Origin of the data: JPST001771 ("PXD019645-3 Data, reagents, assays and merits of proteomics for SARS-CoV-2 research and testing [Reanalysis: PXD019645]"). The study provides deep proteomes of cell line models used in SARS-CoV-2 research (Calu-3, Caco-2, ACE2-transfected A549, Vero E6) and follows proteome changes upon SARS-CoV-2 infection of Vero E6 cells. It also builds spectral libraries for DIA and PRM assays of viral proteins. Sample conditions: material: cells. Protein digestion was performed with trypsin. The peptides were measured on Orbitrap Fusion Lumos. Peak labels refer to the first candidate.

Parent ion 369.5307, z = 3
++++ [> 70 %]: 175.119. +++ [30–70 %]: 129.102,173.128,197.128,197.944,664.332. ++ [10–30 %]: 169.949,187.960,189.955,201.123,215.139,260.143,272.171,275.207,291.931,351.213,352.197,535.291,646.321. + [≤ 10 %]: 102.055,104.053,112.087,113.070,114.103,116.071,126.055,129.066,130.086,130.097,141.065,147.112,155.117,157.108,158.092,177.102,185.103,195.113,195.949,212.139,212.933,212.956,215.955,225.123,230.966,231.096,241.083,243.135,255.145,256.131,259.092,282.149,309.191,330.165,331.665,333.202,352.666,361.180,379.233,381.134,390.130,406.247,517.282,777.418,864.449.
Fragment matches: imm(E) at 102.055; imm(M) at 104.053; y1-18 at 129.102; y1-17 at 130.086; y1 at 147.112; y3-17^2 at 195.113; a2 at 215.139; b2-18 at 225.123; b2 at 243.135; y2-18 at 260.143; b3 at 330.165; y3 at 406.247; y4-18 at 517.282; y4 at 535.291; y5-18 at 646.321; y5 at 664.332; y6 at 777.418; y7 at 864.449
Interpretation: LESLEEKMK [high, 99%]
Formula: C47H83N11O17S
Calculated mass: 1105.5689 Da
Precursor error: +1.2 ppm
Bond coverage: 6 of 8
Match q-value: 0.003
Measured neutral mass: 1105.570 Da
Residues the ladder does not order: L1-E2, K7-M8